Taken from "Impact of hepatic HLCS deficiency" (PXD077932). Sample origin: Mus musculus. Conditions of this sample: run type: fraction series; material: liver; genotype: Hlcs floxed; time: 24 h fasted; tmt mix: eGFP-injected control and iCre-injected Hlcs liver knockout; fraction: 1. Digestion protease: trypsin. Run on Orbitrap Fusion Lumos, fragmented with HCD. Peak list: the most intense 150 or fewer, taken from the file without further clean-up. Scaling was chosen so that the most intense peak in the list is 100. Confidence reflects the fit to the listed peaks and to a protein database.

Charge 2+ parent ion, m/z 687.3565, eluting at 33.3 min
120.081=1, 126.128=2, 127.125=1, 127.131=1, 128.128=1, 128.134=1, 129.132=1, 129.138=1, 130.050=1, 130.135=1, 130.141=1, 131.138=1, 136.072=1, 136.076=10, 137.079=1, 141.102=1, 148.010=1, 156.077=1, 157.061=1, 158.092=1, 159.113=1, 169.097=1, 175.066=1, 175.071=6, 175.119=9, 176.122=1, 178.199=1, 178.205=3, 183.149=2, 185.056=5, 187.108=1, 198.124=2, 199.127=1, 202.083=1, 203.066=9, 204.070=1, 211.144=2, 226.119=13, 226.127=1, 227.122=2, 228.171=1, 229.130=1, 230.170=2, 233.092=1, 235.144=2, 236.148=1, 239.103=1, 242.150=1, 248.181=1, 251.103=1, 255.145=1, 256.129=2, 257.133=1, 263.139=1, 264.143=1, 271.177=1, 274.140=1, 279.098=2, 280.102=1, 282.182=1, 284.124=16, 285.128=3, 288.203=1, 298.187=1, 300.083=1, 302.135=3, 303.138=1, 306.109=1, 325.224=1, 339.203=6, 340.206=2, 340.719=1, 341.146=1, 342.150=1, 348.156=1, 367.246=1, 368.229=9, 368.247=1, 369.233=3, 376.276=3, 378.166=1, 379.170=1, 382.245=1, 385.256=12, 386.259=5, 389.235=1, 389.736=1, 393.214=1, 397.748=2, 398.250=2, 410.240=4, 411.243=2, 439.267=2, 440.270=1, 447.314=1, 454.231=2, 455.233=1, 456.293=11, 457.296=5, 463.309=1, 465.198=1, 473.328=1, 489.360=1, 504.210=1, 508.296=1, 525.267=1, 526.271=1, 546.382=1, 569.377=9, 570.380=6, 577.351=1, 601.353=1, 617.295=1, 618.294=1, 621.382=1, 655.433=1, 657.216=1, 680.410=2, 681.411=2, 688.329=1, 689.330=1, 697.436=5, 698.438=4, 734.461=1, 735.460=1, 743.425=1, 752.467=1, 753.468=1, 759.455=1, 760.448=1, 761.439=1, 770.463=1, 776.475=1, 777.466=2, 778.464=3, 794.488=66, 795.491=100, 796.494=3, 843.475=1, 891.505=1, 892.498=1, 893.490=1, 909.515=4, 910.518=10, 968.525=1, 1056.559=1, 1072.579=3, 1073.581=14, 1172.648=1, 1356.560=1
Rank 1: DSVYDPQLAPLR (confidence 99%)
Mods: none
Elemental formula: C61H96N16O20
Theoretical neutral mass: 1372.6987 Da
Precursor error: -0.2 ppm
Intensity explained: 61%
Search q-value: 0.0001
Protein: Carbonic anhydrase 5A, mitochondrial (Ca5a, P23589)
Position in protein: 67-78
Taxon: Mus musculus
Explained peaks: 126.128: reporter, 127.125: reporter, 127.131: reporter, 128.128: reporter, 128.134: reporter, 129.132: reporter, 129.138: reporter, 130.135: reporter, 130.141: reporter, 131.138: reporter, 136.076: imm Y, 137.079: imm Y iso1, 141.102: int AP-CO, 158.092: y(1)-NH3, 159.113: int SV-CO, 169.097: int AP, 175.071: a(2), 175.119: y(1), 176.122: y(1) iso1, 183.149: int PL-CO, 185.056: b(2)-H2O, 187.108: int SV, 198.124: int PQ-CO, 199.127: int PQ-CO iso1, 203.066: b(2), 204.070: b(2) iso1, 211.144: int PL, 226.119: int PQ, 227.122: int PQ iso1, 235.144: int VY-CO, 236.148: int VY-CO iso1, 242.150: int QL, 251.103: int YD-CO, 263.139: int VY, 271.177: y(2)-NH3, 274.140: a(3), 279.098: int YD, 280.102: int YD iso1, 282.182: int LAP, 284.124: b(3)-H2O, 285.128: b(3)-H2O iso1, 288.203: y(2), 302.135: b(3), 303.138: b(3) iso1, 339.203: int PQL, 340.206: int PQL iso1, 341.146: int DPQ, 342.150: int DPQ iso1, 367.246: y(3)-H2O, 368.229: y(3)-NH3, 369.233: y(3)-NH3 iso1, 378.166: int VYD, 379.170: int VYD iso1, 385.256: y(3), 386.259: y(3) iso1, 389.235: y(7)-NH3^2, 397.748: y(7)^2, 410.240: int PQLA, 411.243: int PQLA iso1, 439.267: y(4)-NH3, 440.270: y(4)-NH3 iso1, 454.231: int DPQL, 455.233: int DPQL iso1, 456.293: y(4), 457.296: y(4) iso1, 465.198: b(4), 504.210: int YDPQ, 569.377: y(5), 570.380: y(5) iso1, 680.410: y(6)-NH3, 697.436: y(6), 698.438: y(6) iso1, 777.466: y(7)-NH3, 794.488: y(7), 891.505: y(8)-H2O, 909.515: y(8), 1072.579: y(9)